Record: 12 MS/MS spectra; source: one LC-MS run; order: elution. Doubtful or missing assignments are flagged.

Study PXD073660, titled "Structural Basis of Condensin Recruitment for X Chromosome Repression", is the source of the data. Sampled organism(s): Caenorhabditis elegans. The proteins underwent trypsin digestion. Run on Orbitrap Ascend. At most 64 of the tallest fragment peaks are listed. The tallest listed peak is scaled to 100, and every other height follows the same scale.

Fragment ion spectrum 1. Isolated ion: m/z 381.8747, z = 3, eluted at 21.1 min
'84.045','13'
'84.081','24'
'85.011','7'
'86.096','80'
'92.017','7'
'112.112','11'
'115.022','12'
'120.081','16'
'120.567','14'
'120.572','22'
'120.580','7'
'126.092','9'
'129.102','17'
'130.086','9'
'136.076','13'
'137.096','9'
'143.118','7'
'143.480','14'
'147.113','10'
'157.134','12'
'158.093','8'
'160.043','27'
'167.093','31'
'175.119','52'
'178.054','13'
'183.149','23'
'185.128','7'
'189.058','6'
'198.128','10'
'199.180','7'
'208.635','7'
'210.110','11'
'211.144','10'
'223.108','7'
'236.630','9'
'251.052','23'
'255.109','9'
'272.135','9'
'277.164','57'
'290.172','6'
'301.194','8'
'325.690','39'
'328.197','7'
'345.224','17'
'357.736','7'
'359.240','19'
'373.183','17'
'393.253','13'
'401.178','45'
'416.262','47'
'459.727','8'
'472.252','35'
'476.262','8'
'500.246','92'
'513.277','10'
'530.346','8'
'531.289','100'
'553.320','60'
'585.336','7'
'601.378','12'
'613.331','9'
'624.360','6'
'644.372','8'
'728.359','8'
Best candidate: DREVLDAK[+42.0106]R
Estimated confidence: good, 90%
Precursor error: -1.8 ppm
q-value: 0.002
From protein: Mitotic chromosome and X-chromosome-associated protein mix-1 (mix-1, Q09591)
Peak annotations: Imm-E-H2O = 84.045, Imm-L/I = 86.096, Imm-K(ac)-NH3 = 126.092, Imm-K(ac) = 143.118, y1-NH3 = 158.093, y1 = 175.119, y3^2 = 208.635, b2-NH3 = 255.109, b2 = 272.135, y2-NH3 = 328.197, y2 = 345.224, a3 = 373.183, b3 = 401.178, y3 = 416.262, a4 = 472.252, b4 = 500.246, y4-H2O = 513.277, y4 = 531.289, a5 = 585.336, b5 = 613.331, y5 = 644.372, b6 = 728.359

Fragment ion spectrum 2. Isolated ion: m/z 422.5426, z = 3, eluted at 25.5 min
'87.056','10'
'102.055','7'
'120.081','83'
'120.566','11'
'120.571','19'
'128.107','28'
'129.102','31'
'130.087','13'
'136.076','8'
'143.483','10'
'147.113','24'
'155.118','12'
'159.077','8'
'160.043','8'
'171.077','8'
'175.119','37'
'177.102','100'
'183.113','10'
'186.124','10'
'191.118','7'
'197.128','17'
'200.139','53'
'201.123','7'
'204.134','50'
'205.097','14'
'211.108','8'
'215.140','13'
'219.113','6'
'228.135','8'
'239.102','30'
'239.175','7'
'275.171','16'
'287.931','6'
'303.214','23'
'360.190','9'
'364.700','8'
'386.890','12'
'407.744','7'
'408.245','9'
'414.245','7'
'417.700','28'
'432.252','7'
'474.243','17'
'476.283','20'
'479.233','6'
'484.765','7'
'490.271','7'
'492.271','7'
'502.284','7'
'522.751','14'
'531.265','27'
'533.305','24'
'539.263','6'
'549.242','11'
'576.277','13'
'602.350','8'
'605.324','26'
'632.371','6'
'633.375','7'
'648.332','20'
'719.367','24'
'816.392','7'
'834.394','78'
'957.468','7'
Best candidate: GFNIDADTEKR
Estimated confidence: firm, 99%
Precursor error: +0.9 ppm
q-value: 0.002
From protein: Mitotic chromosome and X-chromosome-associated protein mix-1 (mix-1, Q09591)
Termini: one end was not made by the enzyme
Peak annotations: Imm-N = 87.056, Imm-E = 102.055, Imm-F = 120.081, y1 = 175.119, a2 = 177.102, internal NI-CO = 200.139, b2 = 205.097, internal NI = 228.135, y2 = 303.214, y6^2 = 360.190, y3-H2O = 414.245, y7^2 = 417.700, y3 = 432.252, y8^2 = 474.243, y9-NH3^2 = 522.751, y9^2 = 531.265, y4 = 533.305, y5 = 648.332, y6 = 719.367, y7-H2O = 816.392, y7 = 834.394

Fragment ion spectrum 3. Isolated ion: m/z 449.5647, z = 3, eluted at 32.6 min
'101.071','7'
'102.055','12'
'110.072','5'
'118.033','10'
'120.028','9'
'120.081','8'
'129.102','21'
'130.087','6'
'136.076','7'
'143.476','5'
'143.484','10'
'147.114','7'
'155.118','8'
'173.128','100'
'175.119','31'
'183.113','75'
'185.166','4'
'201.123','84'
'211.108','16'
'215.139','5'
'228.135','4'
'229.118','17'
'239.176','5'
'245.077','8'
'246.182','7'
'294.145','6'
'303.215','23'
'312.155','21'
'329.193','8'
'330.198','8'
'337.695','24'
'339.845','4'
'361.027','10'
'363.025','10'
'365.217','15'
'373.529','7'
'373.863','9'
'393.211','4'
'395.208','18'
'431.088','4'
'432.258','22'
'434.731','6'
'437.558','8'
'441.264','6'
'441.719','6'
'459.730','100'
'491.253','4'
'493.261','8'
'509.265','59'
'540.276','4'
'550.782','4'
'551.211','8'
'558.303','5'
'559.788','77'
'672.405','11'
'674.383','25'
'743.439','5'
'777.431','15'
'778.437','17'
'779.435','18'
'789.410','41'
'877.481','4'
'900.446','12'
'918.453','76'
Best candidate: unassigned

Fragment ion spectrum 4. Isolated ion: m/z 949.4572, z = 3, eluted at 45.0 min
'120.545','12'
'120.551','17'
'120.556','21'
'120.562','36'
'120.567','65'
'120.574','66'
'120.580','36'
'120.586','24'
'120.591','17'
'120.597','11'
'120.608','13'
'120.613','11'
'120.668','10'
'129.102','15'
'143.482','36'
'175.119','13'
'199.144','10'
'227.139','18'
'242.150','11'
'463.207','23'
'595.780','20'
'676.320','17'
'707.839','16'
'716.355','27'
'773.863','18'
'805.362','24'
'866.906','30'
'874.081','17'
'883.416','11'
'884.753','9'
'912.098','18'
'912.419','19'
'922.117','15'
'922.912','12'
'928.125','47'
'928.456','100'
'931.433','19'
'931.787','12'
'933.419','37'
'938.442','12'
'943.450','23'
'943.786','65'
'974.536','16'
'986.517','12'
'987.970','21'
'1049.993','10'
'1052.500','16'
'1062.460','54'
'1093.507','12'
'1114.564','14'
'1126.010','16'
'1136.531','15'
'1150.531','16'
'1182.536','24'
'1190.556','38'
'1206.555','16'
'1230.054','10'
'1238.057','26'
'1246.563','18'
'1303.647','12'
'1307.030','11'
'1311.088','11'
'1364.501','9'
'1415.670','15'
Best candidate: [+26.0157]-ISKQNM[+15.9949]QLEWDQLKEQENVC[+57.0215]QR
Estimated confidence: fair, 65%
Peak annotations: y1 = 175.119, a2 = 199.144, b2 = 227.139, b4^2 = 242.150, y3 = 463.207, y9^2 = 595.780, y5 = 676.320, y11-NH3^2 = 707.839, y11^2 = 716.355, y12^2 = 773.863, y6 = 805.362, y13^2 = 866.906, y20^3 = 874.081, y14-NH3^2 = 922.912, parent-CH4SO^3 = 928.125, parent-CH4SO^3 iso1 = 928.456, y14^2 = 931.433, y7 = 933.419, parent-H2O^3 = 943.450, parent-NH3^3 = 943.786, y15^2 = 987.970, y8 = 1062.460, b9 = 1114.564, y18^2 = 1182.536, y9 = 1190.556, y19-NH3^2 = 1238.057, y19^2 = 1246.563, y10 = 1303.647, b11 = 1415.670

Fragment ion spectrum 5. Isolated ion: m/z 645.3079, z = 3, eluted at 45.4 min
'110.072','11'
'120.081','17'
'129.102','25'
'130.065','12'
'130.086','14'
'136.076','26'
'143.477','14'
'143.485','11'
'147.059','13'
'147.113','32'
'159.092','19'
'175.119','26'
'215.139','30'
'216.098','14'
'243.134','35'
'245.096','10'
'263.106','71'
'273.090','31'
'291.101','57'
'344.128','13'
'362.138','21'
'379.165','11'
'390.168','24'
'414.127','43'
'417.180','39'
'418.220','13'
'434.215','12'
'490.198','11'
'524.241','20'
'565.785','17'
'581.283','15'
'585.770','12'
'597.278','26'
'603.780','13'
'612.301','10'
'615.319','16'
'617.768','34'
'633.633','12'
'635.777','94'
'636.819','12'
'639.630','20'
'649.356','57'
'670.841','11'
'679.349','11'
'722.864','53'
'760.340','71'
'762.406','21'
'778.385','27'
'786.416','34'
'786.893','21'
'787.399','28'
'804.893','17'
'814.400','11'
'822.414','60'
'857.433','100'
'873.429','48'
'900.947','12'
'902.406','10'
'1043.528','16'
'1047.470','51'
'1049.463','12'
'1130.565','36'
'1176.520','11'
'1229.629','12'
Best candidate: [+42.0106]-M[+15.9949]TAQSQVSWAHPEYIK
Estimated confidence: fair, 75%
Peak annotations: Imm-H = 110.072, y1-H2O = 129.102, y1-NH3 = 130.086, Imm-Y = 136.076, y1 = 147.113, Imm-W = 159.092, internal QS = 216.098, a2 = 263.106, b2-H2O = 273.090, b2 = 291.101, b3-H2O = 344.128, b3 = 362.138, internal PEY = 390.168, b4 = 490.198, y9^2 = 565.785, y10^2 = 615.319, parent-NH3^3 = 639.630, y5 = 649.356, y11-NH3^2 = 670.841, y11^2 = 679.349, y12^2 = 722.864, y13-NH3^2 = 778.385, y6 = 786.416, y13^2 = 786.893, y13^2 iso1 = 787.399, y14^2 = 822.414, y8 = 1043.528, y9 = 1130.565, y10 = 1229.629

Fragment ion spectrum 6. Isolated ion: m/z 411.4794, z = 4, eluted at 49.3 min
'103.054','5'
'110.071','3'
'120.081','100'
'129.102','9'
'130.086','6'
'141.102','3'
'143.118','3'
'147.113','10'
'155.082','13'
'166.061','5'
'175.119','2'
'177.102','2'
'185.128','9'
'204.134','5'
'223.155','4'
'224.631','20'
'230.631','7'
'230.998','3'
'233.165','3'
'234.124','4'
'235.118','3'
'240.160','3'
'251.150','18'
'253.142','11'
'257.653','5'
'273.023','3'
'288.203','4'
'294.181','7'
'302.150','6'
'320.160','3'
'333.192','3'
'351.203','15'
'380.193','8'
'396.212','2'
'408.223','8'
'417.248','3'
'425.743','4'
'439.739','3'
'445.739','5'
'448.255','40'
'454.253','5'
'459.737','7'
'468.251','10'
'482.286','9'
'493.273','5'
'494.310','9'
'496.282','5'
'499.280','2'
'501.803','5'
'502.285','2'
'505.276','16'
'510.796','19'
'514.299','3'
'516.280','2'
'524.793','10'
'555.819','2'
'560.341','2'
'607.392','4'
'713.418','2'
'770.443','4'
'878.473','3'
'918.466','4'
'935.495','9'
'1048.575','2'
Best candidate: LHELK[+57.0215]EAGLFPGFK
Estimated confidence: tentative, 50%
Next best: LHELKE[+57.0215]AGLFPGFK (speculative, 20%)
The doubt is over which residue is modified.
Peak annotations (first sequence): Imm-H = 110.071, Imm-F = 120.081, y1-H2O = 129.102, y1-NH3 = 130.086, y1 = 147.113, internal PG = 155.082, a2 = 223.155, y4^2 = 224.631, b2 = 251.150, y2 = 294.181, internal FPG = 302.150, y3-H2O = 333.192, y3 = 351.203, b3 = 380.193, b7^2 = 439.739, y4 = 448.255, b8-NH3^2 = 459.737, b8^2 = 468.251, b4 = 493.273, b9-NH3^2 = 516.280, b9^2 = 524.793, b7 = 878.473, b8-NH3 = 918.466, b8 = 935.495, b9 = 1048.575

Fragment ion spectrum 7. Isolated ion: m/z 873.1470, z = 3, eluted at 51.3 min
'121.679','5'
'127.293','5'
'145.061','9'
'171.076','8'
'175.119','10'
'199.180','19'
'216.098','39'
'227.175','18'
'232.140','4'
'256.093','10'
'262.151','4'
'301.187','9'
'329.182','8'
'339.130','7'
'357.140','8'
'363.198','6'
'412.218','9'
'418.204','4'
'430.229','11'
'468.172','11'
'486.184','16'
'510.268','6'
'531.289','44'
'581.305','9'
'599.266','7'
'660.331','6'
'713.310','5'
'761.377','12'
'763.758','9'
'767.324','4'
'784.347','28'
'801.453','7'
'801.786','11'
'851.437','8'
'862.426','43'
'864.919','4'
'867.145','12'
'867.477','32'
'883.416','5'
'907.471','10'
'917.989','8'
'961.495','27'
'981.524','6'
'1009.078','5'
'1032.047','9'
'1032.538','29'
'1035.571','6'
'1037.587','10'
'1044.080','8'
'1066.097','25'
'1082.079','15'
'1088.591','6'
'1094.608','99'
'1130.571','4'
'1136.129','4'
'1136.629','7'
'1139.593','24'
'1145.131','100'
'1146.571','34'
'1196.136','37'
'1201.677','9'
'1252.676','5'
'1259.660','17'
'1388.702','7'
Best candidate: no reliable match

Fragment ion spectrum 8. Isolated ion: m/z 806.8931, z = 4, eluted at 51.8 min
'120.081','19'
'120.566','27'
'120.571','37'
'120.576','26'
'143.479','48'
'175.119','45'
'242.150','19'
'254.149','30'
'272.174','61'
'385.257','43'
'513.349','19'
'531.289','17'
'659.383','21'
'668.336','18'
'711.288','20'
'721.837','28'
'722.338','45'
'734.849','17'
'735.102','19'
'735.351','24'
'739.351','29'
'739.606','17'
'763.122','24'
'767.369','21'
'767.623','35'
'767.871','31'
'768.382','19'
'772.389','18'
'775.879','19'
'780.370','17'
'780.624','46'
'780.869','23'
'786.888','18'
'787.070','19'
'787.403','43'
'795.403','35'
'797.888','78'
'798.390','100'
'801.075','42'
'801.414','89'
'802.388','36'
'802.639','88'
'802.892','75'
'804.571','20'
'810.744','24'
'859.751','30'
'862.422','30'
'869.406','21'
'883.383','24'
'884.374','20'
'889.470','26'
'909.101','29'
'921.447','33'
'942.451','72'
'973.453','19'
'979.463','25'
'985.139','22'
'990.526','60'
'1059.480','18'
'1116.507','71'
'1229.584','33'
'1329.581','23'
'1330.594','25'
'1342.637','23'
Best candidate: GTLQTMM[+31.9898]AENIRDNTELNAVTTELQDRK
Estimated confidence: speculative, 20%
Next best: GTLQTM[+31.9898]MAENIRDNTELNAVTTELQDRK (speculative, 15%)
The doubt is over which residue is modified.
Peak annotations (first sequence): b3-H2O = 254.149, y5 = 659.383, y17^3 = 668.336, y20^3 = 787.070, y20^3 iso1 = 787.403, parent-H2O^4 = 802.388, parent-NH3^4 = 802.639, parent-NH3^4 iso1 = 802.892, y21^3 = 810.744, y7 = 889.470, y24^3 = 942.451, y25^3 = 985.139, y8 = 990.526, b19-H2O^2 = 1059.480

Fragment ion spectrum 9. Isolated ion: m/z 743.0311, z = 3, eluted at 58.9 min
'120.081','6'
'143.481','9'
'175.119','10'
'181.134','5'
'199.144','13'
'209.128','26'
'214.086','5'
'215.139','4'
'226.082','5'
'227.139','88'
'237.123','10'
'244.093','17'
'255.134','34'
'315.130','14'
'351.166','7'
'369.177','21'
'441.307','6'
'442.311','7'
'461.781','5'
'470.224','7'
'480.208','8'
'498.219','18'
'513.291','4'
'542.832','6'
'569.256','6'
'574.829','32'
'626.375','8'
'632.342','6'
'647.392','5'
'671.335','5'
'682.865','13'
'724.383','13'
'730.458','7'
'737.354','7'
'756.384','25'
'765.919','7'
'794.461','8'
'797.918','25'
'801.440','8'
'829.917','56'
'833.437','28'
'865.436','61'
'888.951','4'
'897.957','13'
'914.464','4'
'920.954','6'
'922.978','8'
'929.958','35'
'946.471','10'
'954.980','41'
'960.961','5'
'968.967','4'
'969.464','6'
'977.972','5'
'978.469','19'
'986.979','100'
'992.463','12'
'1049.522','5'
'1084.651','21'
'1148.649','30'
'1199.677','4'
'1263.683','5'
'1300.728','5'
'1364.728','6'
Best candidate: none found

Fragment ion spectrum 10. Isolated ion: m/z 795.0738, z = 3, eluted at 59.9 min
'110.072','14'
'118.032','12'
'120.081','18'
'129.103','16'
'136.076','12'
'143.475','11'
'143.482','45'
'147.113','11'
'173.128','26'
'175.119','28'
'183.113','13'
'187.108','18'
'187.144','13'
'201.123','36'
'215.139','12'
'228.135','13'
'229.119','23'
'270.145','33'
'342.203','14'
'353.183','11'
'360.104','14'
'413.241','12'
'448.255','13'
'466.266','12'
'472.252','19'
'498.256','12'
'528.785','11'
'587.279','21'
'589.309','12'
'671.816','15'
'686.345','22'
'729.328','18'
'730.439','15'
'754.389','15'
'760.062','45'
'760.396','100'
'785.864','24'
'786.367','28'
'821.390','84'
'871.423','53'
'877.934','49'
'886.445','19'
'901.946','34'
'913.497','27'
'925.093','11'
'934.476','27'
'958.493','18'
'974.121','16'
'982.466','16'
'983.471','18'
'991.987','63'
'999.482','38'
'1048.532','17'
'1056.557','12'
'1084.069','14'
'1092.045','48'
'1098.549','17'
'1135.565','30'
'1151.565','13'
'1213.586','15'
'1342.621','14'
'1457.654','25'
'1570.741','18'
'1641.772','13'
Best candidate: LSSIDLLALDEDVQGQVSESHK
Estimated confidence: firm, 99%
Precursor error: +3.4 ppm
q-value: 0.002
From protein: Zinc finger protein sdc-3 (sdc-3, P34706)
Termini: one end was not made by the enzyme
Peak annotations: Imm-H = 110.072, y1-H2O = 129.103, y1 = 147.113, a2 = 173.128, b2-H2O = 183.113, internal VS = 187.108, b2 = 201.123, internal VQ = 228.135, internal ID = 229.119, b3-H2O = 270.145, internal IDL = 342.203, internal DED = 360.104, internal DLLA = 413.241, b5-H2O = 498.256, y5 = 587.279, y12^2 = 671.816, y6 = 686.345, y13^2 = 729.328, y14^2 = 785.864, y14^2 iso1 = 786.367, y15^2 = 821.390, y8 = 871.423, y16^2 = 877.934, y17^2 = 934.476, y9-NH3 = 982.466, y18-NH3^2 = 983.471, y18^2 = 991.987, y9 = 999.482, y19^2 = 1048.532, y20^2 = 1092.045, y10 = 1098.549, y21^2 = 1135.565, y11 = 1213.586, y12 = 1342.621, y13 = 1457.654, y14 = 1570.741, y15 = 1641.772

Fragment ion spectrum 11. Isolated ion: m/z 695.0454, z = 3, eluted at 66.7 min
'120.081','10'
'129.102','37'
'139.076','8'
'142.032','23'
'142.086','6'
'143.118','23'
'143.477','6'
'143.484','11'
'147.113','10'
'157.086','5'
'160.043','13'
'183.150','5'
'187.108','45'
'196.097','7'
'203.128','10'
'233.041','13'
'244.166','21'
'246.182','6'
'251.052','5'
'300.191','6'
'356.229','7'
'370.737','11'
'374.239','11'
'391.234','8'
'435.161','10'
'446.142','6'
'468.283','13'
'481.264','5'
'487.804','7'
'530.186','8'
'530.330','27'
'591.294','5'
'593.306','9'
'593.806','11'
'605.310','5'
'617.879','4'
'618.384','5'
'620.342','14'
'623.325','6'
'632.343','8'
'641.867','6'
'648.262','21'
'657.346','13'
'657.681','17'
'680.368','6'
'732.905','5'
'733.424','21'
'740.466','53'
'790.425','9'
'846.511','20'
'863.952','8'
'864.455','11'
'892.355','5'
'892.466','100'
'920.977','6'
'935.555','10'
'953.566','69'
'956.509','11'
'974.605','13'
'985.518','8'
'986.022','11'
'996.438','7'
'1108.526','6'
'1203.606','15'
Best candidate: IK[+58.0055]GFDDDFIKLLTQFPK
Estimated confidence: tentative, 40%
Peak annotations: Imm-F = 120.081, y1-H2O = 129.102, b2-NH3^2 = 142.086, y1 = 147.113, y2 = 244.166, b2 = 300.191, y3 = 391.234, y8^2 = 487.804, y10^2 = 617.879, y10^2 iso1 = 618.384, y5 = 620.342, y16^3 = 657.346, y16^3 iso1 = 657.681, y12^2 = 732.905, y6 = 733.424, y13^2 = 790.425, y7 = 846.511, y14^2 = 863.952, y14^2 iso1 = 864.455, y15^2 = 892.466, y8 = 974.605, y16^2 = 985.518, y16^2 iso1 = 986.022, b8 = 996.438

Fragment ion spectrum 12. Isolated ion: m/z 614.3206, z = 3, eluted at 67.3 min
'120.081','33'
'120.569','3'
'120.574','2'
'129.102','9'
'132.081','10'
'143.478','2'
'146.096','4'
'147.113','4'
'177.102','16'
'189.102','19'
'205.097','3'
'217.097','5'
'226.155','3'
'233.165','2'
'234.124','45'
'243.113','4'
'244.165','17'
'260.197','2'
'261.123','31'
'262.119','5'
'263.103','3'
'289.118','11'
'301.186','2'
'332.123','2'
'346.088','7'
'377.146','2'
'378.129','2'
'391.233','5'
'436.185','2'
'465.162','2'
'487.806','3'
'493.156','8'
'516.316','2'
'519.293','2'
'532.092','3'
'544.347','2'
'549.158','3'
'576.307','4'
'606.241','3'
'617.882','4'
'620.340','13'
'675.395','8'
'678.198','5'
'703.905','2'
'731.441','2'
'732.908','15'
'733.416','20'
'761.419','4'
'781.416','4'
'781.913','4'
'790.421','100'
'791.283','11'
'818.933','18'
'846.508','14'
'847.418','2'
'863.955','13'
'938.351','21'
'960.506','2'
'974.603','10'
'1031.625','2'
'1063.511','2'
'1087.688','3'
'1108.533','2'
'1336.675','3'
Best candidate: [+57.0215]-GFDDDFIKLLTQFPK
Estimated confidence: fair, 70%
Next best: GFD[+57.0215]DDFIKLLTQFPK (speculative, 5%)
The doubt is over which residue is modified.
Peak annotations (first sequence): Imm-F = 120.081, y1-H2O = 129.102, y1 = 147.113, y2-H2O = 226.155, a2 = 234.124, y2 = 244.165, b2 = 262.119, internal FD = 263.103, internal DDD = 346.088, b3 = 377.146, internal FDD = 378.129, y3 = 391.233, y8^2 = 487.806, internal FDDD = 493.156, y4 = 519.293, y9^2 = 544.347, y14^3 = 576.307, y10^2 = 617.882, y5 = 620.340, y11^2 = 675.395, y12^2 = 732.908, y12^2 iso1 = 733.416, y13-H2O^2 = 781.416, y13-NH3^2 = 781.913, y13^2 = 790.421, y7 = 846.508, y14^2 = 863.955, y8 = 974.603, y9 = 1087.688, b9 = 1108.533